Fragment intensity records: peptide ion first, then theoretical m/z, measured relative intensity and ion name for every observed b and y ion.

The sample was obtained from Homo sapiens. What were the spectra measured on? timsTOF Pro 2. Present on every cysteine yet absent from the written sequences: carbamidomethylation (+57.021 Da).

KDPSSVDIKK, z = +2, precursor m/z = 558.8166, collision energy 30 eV
388.292=13 [y3+]
602.387=36 [y5+]
614.314=100 [b6+]
873.504=81 [y8+]
970.520=51 [b9+]

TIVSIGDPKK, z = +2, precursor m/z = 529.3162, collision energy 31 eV
215.139=59 [b2+]
314.207=27 [b3+]
372.261=44 [y3+]
401.239=38 [b4+]
487.287=40 [y4+]
544.309=82 [y5+]
657.393=31 [y6+]
744.425=100 [y7+]
843.493=48 [y8+]
911.520=20 [b9+]
956.578=42 [y9+]

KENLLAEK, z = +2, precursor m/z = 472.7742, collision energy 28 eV
258.145=82 [b2+]
460.277=66 [y4+]
485.272=37 [b4+]
573.361=46 [y5+]
598.356=39 [b5+]
669.393=60 [b6+]
687.404=89 [y6+]
798.436=59 [b7+]
816.446=100 [y7+]

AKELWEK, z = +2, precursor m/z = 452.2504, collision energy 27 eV
276.155=57 [y2+]
329.182=100 [b3+]
462.235=81 [y3+]
575.319=75 [y4+]
628.345=53 [b5+]
704.361=80 [y5+]
757.388=79 [b6+]
832.456=36 [y6+]

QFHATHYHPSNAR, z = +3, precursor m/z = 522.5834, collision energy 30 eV
541.760=40 [y9++]
544.284=54 [y5+]
577.279=63 [y10++]
645.808=66 [y11++]
681.343=45 [y6+]
719.342=100 [y12++]
722.337=39 [b6+]
844.406=29 [y7+]
981.465=35 [y8+]
1153.550=34 [y10+]

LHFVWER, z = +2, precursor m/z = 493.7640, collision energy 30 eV
398.219=44 [b3+]
490.241=83 [y3+]
589.309=100 [y4+]
736.378=63 [y5+]
873.437=60 [y6+]

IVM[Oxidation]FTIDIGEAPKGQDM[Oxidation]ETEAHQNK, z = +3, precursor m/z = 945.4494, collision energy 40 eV
360.195=35 [b3+]
507.264=64 [b4+]
608.311=64 [b5+]
721.395=83 [b6+]
814.870=85 [y14++]
827.401=6 [y7+]
836.422=90 [b7+]
943.421=100 [y17++]
949.506=47 [b8+]
999.963=53 [y18++]
1057.476=59 [y19++]
1114.018=7 [y20++]
1135.570=26 [b10+]
1164.542=83 [y21++]
1238.076=38 [y22++]
1311.594=53 [y23++]
1361.128=48 [y24++]
1628.733=6 [y14+]

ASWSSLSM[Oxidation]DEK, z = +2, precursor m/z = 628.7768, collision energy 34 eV
432.188=54 [b4+]
625.250=22 [y5+]
632.304=73 [b6+]
738.334=98 [y6+]
825.366=100 [y7+]
912.398=66 [y8+]

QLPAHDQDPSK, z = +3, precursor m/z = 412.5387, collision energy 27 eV
234.145=47 [y2+]
331.198=100 [y3+]
413.688=53 [y7++]
446.225=34 [y4+]
449.207=15 [y8++]
497.733=55 [y9++]
574.283=13 [y5+]
662.326=26 [b6+]
689.310=35 [y6+]
826.369=49 [y7+]
897.406=41 [y8+]